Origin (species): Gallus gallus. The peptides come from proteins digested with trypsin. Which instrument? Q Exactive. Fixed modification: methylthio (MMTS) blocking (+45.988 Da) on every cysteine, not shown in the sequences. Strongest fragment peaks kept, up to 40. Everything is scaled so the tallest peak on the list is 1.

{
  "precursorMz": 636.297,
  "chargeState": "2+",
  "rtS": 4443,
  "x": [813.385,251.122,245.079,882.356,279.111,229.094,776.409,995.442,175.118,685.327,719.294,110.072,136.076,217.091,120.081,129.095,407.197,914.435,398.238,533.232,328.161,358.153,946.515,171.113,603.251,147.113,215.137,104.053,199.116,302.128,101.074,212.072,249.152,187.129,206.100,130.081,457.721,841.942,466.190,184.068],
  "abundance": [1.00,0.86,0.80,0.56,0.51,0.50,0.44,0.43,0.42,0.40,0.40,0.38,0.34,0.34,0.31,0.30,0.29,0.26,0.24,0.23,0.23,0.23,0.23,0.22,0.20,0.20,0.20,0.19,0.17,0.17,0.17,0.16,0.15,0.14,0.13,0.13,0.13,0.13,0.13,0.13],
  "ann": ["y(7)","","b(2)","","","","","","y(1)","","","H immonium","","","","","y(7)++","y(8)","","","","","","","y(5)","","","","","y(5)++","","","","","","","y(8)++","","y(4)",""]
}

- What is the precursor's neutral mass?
  1270.579 Da, from (m/z − 1.00728) × 2.

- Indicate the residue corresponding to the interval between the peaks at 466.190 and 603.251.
  The gap comes to 137.061. The residue that fits is histidine (H), residue mass 137.059.

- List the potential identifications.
  1. DELTPLHCAAR	confident, 99%
Likely co-fragmented peptide: MFLYADNEDR, 2+, precursor 637.28. Ions: y(4) 533.232, y(6) 719.294, y(7) 882.356, y(8) 995.442